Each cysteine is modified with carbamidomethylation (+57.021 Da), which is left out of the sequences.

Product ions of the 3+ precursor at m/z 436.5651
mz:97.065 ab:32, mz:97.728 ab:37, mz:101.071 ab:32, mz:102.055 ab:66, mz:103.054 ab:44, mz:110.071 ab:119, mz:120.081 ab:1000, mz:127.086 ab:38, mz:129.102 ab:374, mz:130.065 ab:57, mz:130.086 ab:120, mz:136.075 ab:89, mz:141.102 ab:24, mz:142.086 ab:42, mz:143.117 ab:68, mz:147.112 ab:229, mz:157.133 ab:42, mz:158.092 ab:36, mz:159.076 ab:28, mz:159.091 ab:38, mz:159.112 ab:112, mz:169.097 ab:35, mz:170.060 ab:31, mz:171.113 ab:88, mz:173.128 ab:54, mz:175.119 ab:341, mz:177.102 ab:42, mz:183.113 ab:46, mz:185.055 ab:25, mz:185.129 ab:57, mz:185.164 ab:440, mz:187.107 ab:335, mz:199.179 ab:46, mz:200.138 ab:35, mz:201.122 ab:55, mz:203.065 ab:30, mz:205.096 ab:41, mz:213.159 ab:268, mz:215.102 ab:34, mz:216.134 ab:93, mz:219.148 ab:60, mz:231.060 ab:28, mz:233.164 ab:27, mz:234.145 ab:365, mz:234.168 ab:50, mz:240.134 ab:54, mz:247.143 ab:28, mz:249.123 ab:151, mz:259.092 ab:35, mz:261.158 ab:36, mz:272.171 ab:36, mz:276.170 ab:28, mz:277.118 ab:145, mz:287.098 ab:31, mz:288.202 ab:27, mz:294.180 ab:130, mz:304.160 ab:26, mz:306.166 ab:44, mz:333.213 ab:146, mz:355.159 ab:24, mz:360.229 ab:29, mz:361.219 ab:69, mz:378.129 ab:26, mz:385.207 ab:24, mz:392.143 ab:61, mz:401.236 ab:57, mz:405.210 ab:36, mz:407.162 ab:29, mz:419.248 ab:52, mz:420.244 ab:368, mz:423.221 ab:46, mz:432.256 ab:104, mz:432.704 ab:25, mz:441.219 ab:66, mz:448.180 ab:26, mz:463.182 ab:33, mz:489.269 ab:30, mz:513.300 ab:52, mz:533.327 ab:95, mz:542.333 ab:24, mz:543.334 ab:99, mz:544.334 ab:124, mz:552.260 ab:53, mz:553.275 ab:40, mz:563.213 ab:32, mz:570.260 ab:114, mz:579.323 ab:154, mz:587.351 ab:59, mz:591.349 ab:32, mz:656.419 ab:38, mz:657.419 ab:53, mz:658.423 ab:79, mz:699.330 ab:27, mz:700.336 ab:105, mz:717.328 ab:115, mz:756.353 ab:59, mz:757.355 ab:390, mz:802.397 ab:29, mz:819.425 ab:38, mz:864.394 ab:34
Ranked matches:
1. IVFEDGNISVSK	99%
Molecular formula: C58H94N14O20; Monoisotopic mass: 1306.6769 Da; Mass error: -2.6 ppm; Bonds covered: 8 of 11; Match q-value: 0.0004; From protein: Dihydropyrimidinase-related protein 1 (Crmp1, P97427); Organism: Mus musculus
What each peak is: 147.112 y1, 234.145 y2, 333.213 y3, 420.244 y4, 533.327 y5, 819.425 y8, 213.159 b2, 360.229 b3, 489.269 b4, 129.102 y1-18, 130.086 y1-17, 216.134 y2-18, 802.397 y8-17, 757.355 b7-18, 185.164 a2, 287.098 internal DGN, 392.143 internal FED, 102.055 immonium E, 120.081 immonium F
Another precursor seems to contribute: DVDDFFEHER [z=3] - 175.119 y1, 215.102 b2, 304.160 y2, 441.219 y3, 570.260 y4, 717.328 y5, 864.394 y6

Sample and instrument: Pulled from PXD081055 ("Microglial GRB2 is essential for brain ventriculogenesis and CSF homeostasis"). The sample was prepared from Mus musculus. Experimental condition: material: whole brain; genotype: wild type (Grb2 fl/fl control). Digest: trypsin. Mass spectrometer: Q Exactive Plus. Fragmentation method: HCD.